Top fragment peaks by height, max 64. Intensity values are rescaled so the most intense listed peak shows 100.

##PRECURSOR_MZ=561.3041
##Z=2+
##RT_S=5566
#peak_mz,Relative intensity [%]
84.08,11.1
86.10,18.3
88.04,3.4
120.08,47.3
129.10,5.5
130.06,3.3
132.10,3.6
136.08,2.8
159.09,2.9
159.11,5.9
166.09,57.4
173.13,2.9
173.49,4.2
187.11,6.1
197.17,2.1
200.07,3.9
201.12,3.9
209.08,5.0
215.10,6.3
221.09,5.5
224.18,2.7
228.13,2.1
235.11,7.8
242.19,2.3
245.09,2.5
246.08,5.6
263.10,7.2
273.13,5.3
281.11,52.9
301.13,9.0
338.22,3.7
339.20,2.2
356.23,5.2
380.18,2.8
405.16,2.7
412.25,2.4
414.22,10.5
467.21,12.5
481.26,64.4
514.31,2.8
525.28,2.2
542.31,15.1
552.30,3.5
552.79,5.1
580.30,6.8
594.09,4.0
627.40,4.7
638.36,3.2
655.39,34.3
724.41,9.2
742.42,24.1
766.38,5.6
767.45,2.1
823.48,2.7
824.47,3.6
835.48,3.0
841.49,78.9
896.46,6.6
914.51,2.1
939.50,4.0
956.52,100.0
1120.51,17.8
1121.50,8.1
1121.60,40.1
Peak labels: 166.09 (y1), 281.11 (y2), 380.18 (y3), 467.21 (y4), 580.30 (y5), 766.38 (y6), 242.19 (b2), 356.23 (b3), 542.31 (b4), 655.39 (b5), 742.42 (b6), 841.49 (b7), 956.52 (b8), 263.10 (y2-H2O), 224.18 (b2-H2O), 338.22 (b3-H2O), 339.20 (b3-NH3), 525.28 (b4-NH3), 638.36 (b5-NH3), 724.41 (b6-H2O), 823.48 (b7-H2O), 824.47 (b7-NH3), 412.25 (b7-H2O++), 939.50 (b8-NH3), 514.31 (a4), 627.40 (a5), 552.30 (p-H2O++), 552.79 (p-NH3++), 1121.60 (p), 159.11 (int(SV-CO)), 173.13 (int(LS-CO)), 187.11 (int(SV)), 201.12 (int(LS)), 215.10 (int(VD)), 228.13 (int(LN)), 273.13 (int(NW-CO)), 301.13 (int(NW)), 414.22 (int(LNW)), 86.10 (imm L/I), 88.04 (imm D), 120.08 (imm F), 159.09 (imm W)
ID: KLNWLSVDF [99%]
PTMs: none
Monoisotopic mass: 1120.5917 Da
Precursor error: +1.7 ppm
Explained intensity: 78%
Observed mass: 1120.594 Da

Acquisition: This one is from Homo sapiens. Recorded for this sample: run type: fraction series; strain: SK-N-MC expressing HLA-A*02:01; material: cells; health: Ewing sarcoma; treatment: untreated; extract: HLA class I peptides (bb7.2 immunoprecipitation); fraction: 10. Measurement was carried out with no protease digestion. Run on Orbitrap Fusion.